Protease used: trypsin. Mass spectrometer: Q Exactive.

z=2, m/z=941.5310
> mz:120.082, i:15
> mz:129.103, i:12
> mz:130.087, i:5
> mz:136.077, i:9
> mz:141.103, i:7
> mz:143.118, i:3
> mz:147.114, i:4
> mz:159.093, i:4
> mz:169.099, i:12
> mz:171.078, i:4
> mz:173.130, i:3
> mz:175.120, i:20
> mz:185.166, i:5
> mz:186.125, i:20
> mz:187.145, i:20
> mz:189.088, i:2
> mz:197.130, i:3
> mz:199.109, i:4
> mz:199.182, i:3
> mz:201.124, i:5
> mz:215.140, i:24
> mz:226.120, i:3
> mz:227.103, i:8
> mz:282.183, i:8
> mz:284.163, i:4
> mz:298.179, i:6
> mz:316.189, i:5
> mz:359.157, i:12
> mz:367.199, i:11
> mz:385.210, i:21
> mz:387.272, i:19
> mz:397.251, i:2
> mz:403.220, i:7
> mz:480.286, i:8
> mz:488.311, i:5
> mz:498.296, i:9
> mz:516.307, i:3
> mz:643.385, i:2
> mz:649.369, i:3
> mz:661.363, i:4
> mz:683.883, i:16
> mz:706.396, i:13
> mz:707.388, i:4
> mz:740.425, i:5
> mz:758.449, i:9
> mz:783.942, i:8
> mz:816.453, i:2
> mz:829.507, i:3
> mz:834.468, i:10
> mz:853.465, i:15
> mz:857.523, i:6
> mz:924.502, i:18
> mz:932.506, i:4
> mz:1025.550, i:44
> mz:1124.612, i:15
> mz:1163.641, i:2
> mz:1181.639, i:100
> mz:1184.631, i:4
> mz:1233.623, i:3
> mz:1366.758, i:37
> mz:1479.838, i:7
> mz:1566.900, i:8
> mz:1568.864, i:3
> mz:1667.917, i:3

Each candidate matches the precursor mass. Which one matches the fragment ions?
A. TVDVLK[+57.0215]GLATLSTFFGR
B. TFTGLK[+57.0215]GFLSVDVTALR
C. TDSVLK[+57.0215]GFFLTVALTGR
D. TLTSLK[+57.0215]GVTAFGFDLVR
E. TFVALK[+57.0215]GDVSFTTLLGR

The answer is D.

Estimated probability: 0.90
Fragment matches: 120.082 immonium F; 171.078 int(TS-H2O); 173.130 int(SL-CO); 175.120 y1; 187.145 a2; 189.088 int(TS); 197.130 b2-H2O; 201.124 int(SL); 215.140 b2; 298.179 b3-H2O; 316.189 b3; 385.210 b4-H2O; 387.272 y3; 403.220 b4; 488.311 a5; 498.296 b5-H2O; 516.307 b5; 649.369 y5; 683.883 y12²⁺; 706.396 y6; 740.425 y13²⁺; 758.449 b7; 783.942 y14²⁺; 834.468 y15²⁺; 853.465 y7; 857.523 b8; 924.502 y8; 1025.550 y9; 1124.612 y10; 1163.641 y11-H2O; 1181.639 y11; 1366.758 y12; 1479.838 y13; 1566.900 y14; 1667.917 y15